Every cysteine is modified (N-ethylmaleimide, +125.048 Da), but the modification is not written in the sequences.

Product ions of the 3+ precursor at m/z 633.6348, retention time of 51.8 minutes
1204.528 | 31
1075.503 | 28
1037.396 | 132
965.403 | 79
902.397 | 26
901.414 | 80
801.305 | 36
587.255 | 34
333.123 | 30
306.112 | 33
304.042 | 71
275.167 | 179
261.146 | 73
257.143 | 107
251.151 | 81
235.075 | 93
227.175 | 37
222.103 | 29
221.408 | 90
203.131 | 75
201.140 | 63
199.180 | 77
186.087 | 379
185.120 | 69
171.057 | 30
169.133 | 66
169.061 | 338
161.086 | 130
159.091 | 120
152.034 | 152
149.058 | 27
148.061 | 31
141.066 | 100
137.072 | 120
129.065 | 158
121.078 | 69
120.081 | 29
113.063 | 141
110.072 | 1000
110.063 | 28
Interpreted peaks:
148.061,y1+
261.146,y2+
186.087,b2+
333.123,b3+
169.061,b2-NH3+
199.180,int LI-CO
227.175,int LI
235.075,int M[Oxidation]S
251.151,int HL
306.112,int M[Oxidation]SA
110.072,imm H
120.081,imm F
159.091,imm W
Candidate: GQM[Oxidation]SAPVHSSFGWHLIE (confidence 35%); anything else (confidence 65%)
Observed mass: 1897.883 Da

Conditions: The biological source of the sample is Escherichia coli. The sample: material: periplasmic proteins; medium: M9 medium; mixed: unlabeled and 15N-labeled cells; fraction: 7. The proteins were cleaved with trypsin. Instrument: Q Exactive, HCD.